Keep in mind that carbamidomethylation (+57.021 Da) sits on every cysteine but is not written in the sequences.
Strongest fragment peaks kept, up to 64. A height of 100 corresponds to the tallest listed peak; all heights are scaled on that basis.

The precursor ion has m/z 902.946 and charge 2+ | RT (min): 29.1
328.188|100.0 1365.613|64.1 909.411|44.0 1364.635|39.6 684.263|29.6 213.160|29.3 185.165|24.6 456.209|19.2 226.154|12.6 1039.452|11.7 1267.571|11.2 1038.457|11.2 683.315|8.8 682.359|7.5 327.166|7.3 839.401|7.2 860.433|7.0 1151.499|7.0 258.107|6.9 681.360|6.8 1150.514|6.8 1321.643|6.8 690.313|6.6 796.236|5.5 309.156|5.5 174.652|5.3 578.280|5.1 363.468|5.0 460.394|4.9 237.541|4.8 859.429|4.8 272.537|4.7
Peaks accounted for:
684.263 → y6
909.411 → y8 +PK
1038.457 → y9 +E
1267.571 → y11 +TQ
1364.635 → y12 +P
213.160 → b2 +VL
328.188 → b3 +D
185.165 → a2
226.154 → PK internal
258.107 → QE internal
309.156 → PTQ-H2O internal
327.166 → PTQ internal
456.209 → PTQE internal
681.360 → PTQEPK internal
1039.452 → y9 isotope
Best candidate: VLDLPTQEPKPGSTCY, very likely
Mods: only the fixed ones
Matched intensity: 69%
Backbone bonds with an ion: 7 of 15
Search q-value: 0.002
Precursor neutral mass: 1803.877 Da
Cleavage: one end was not made by the enzyme

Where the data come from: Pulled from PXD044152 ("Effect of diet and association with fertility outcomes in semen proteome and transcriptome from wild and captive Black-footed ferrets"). The analysed material came from Mustela nigripes. Conditions of this sample: material: semen (pooled by diet group); method: C18 nanoLC 60 min, Orbitrap Exploris 480, data-dependent acquisition. Proteolysis: trypsin.